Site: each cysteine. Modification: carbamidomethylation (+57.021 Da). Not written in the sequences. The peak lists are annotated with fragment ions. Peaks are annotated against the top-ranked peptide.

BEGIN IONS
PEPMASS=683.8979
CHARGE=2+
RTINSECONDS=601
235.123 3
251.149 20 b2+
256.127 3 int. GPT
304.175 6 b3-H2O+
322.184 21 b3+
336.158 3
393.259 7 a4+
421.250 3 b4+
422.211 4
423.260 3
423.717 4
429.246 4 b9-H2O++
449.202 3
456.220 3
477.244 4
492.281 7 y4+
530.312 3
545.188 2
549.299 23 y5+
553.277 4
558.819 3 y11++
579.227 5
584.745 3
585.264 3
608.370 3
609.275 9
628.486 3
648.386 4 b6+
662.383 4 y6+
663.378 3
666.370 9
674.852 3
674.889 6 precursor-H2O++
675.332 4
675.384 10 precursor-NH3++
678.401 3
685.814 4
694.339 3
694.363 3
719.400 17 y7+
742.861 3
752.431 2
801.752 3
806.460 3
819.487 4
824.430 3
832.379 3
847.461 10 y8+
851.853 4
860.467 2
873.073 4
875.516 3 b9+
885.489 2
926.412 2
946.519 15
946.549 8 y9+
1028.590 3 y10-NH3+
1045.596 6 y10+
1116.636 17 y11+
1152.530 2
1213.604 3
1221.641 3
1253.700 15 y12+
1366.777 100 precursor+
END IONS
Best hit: LHAVVQGLGPTFK
ID confidence: almost certain
Competing matches: none in contention
Mass error: +3.2 ppm; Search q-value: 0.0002; From protein: BBSome complex member BBS1 (Bbs1, Q3V3N7); Protein's organism: Mus musculus; Measured neutral mass: 1365.781 Da

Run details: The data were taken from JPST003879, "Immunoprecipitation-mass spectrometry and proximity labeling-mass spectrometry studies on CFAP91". The sample was prepared from Mus musculus. The sample: method: nanoLC-MS/MS, timsTOF Pro. Peptides were produced with trypsin as the protease.